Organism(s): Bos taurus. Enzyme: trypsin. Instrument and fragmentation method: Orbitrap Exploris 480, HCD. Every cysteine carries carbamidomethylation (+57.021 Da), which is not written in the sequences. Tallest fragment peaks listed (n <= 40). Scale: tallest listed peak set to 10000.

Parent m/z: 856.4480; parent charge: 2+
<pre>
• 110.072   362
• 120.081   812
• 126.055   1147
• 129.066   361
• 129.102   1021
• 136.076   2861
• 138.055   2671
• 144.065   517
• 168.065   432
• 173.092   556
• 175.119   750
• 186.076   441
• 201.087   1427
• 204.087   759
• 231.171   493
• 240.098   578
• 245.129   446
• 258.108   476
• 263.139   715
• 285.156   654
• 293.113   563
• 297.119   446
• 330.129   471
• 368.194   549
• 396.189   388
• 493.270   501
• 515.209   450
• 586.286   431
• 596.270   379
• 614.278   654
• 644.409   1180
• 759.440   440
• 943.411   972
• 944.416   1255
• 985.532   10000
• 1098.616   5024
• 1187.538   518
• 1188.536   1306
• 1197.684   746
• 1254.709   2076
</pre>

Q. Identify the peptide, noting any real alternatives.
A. AEEQGVLPEDLSGVIR
Confidence: 0.99

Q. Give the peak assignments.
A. 173.092 is a2; 175.119 is y1; 201.087 is b2; 240.098 is int EQ-18; 258.108 is int EQ; 285.156 is int QGV; 330.129 is b3; 493.270 is y9^2; 515.209 is b5; 586.286 is a6; 596.270 is b6-18; 614.278 is b6; 644.409 is y6; 759.440 is y7; 985.532 is y9; 1098.616 is y10; 1197.684 is y11; 1254.709 is y12

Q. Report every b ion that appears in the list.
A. b2, b3, b5 and b6.